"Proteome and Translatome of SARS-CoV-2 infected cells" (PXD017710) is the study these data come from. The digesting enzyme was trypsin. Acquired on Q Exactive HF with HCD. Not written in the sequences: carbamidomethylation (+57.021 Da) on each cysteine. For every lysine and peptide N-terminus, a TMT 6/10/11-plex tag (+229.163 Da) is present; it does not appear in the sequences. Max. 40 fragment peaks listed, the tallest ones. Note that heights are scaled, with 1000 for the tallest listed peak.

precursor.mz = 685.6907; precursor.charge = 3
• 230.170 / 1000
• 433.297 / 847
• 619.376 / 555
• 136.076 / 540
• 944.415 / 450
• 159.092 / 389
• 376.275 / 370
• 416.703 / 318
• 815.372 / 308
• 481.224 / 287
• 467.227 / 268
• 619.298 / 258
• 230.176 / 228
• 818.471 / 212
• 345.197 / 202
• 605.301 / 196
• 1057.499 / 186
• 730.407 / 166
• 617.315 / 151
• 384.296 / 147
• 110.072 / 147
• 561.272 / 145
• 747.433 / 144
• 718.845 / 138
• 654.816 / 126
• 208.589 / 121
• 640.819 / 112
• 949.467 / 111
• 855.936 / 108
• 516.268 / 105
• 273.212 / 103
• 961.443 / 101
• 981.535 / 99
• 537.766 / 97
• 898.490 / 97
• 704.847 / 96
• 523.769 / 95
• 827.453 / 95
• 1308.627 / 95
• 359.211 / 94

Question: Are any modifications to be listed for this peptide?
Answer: No, none to report.

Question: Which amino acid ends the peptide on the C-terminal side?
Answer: Lysine (K)

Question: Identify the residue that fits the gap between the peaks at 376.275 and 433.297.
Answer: With a residue mass of 57.021, glycine (G) matches the gap of 57.022.

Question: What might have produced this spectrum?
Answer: DSERDELYAQWGK, almost certain, 99%

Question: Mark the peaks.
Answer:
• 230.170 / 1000 [tag ion]
• 433.297 / 847 [y(2)]
• 619.376 / 555 [y(3)]
• 136.076 / 540 [imm. Y]
• 944.415 / 450 [b(6)-NH3]
• 159.092 / 389 [imm. W]
• 376.275 / 370 [y(1)]
• 416.703 / 318 [b(5) 2+]
• 815.372 / 308 [b(5)-NH3]
• 481.224 / 287 [b(6) 2+]
• 467.227 / 268 [unknown]
• 619.298 / 258 [b(8) 2+]
• 230.176 / 228 [unknown]
• 818.471 / 212 [y(5)]
• 345.197 / 202 [b(1)]
• 605.301 / 196 [unknown]
• 1057.499 / 186 [b(7)-NH3]
• 730.407 / 166 [y(4)-NH3]
• 617.315 / 151 [unknown]
• 384.296 / 147 [unknown]
• 110.072 / 147 [unknown]
• 561.272 / 145 [b(3)]
• 747.433 / 144 [y(4)]
• 718.845 / 138 [b(10) 2+]
• 654.816 / 126 [b(9) 2+]
• 208.589 / 121 [unknown]
• 640.819 / 112 [unknown]
• 949.467 / 111 [unknown]
• 855.936 / 108 [y(12) 2+]
• 516.268 / 105 [unknown]
• 273.212 / 103 [unknown]
• 961.443 / 101 [b(6)]
• 981.535 / 99 [y(6)]
• 537.766 / 97 [b(7) 2+]
• 898.490 / 97 [unknown]
• 704.847 / 96 [unknown]
• 523.769 / 95 [unknown]
• 827.453 / 95 [unknown]
• 1308.627 / 95 [b(9)]
• 359.211 / 94 [unknown]

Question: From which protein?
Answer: BUD13 homolog (BUD13, Q9BRD0), residues 487 to 499.

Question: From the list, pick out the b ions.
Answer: b1, b3, b5, b6, b7, b8, b9 and b10.

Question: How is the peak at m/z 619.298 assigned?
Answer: m/z 619.298 is identified as b(8) 2+, representing the first 8 residues (DSERDELY), charge 2+.